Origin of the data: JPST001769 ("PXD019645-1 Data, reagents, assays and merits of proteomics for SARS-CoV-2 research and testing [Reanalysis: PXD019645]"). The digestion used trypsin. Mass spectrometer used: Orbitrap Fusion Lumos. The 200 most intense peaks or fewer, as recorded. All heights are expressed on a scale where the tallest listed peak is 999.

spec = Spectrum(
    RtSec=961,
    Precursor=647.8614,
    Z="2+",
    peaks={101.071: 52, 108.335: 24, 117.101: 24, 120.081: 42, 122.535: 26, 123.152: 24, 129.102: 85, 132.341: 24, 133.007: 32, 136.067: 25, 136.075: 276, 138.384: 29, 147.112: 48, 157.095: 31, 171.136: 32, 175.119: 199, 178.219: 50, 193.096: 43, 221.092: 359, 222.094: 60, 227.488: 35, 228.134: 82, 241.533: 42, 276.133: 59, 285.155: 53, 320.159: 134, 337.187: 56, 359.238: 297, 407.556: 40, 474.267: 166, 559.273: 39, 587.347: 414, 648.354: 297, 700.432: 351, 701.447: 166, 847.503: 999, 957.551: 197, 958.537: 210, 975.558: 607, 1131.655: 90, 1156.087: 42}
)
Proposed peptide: YGVQFILDALR
Certainty: near certain
Modified residues: none
Intensity explained: 82%
Bonds covered: 9 of 10
Labelled peaks: 847.503 = y7; 975.558 = y8; 587.347 = y5; 221.092 = b2; 700.432 = y6; 359.238 = y3; 136.075 = imm. Y; 958.537 = y8-NH3; 175.119 = y1; 957.551 = y8-H2O; 474.267 = y4; 320.159 = b3; 1131.655 = y10; 129.102 = int. GV-CO; 228.134 = int. VQ; 222.094 = b2 13C; 276.133 = int. QF; 285.155 = int. GVQ; 101.071 = imm. Q; 193.096 = a2; 120.081 = imm. F; 157.095 = int. GV